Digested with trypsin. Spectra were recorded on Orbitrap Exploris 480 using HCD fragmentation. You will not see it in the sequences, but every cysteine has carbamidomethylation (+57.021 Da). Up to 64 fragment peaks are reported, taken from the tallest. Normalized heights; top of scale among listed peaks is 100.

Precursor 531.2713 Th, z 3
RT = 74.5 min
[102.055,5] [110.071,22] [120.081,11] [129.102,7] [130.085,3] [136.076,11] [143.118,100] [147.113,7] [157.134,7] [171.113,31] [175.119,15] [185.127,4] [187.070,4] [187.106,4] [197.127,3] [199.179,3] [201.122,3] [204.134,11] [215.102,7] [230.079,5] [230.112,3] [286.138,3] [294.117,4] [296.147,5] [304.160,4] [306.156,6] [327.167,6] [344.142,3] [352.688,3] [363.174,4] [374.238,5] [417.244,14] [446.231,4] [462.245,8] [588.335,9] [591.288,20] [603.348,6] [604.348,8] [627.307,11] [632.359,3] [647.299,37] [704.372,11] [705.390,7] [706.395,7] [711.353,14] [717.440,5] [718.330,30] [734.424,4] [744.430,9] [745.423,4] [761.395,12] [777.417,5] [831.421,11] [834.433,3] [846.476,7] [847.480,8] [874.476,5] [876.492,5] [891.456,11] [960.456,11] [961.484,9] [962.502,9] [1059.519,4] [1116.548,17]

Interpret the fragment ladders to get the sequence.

The neutral mass is 1590.792 Da for the 3+ precursor at m/z 531.2713.

y series, read from the C-terminus, starting from water plus a proton (19.018):
y1 175.119: +156.101 = R
y2 304.160: +129.041 = E
y3 417.244: +113.084 = L/I
y5 647.299: +230.055 = maybe D + D
y6 718.330: +71.031 = A
y7 831.421: +113.091 = L/I
y8 960.456: +129.035 = E
y9 1059.519: +99.063 = V
y10 1116.548: +57.029 = G
The last y ion falls 475.25 short of MH+, which corresponds to an unresolved gap

b series from the N-terminal end, starting value H+ (1.007):
b2 171.113: +170.106 = a gap that may be A + V, or G + L/I (this step gives no order)
b? 761.395: +590.282 = an unresolved gap
b? 874.476: +113.081 = L/I

Across the two ladders, b 171.113 to the complement of y 1116.548: 305.15 = an unresolved gap

So far the sequence reads <gap 170.106><gap 305.15>GVELA<gap 230.055>LER, with masses in place of the unread parts. L = Leu or Ile.

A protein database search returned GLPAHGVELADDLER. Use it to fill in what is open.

GL accounts for the 170.106 gap (calc. 170.106).
PAH accounts for the 305.15 gap (calc. 305.149).
DD accounts for the 230.055 gap (calc. 230.054).
Peptide mass: 1590.800 Da (calculated).

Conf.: 0.99
Assigned peaks:
102.055: imm E
110.071: imm H
143.118: a2
157.134: internal-LA-CO
171.113: b2
175.119: y1
185.127: internal-LA
187.070: internal-AD
286.138: internal-GVE
304.160: y2
306.156: internal-PAH
344.142: internal-DDL
363.174: internal-PAHG
417.244: y3
462.245: internal-PAHGV
591.288: internal-PAHGVE
627.307: y11²⁺
647.299: y5
711.353: y13²⁺
718.330: y6
761.395: b8
831.421: y7
846.476: a9
874.476: b9
960.456: y8
1059.519: y9
1116.548: y10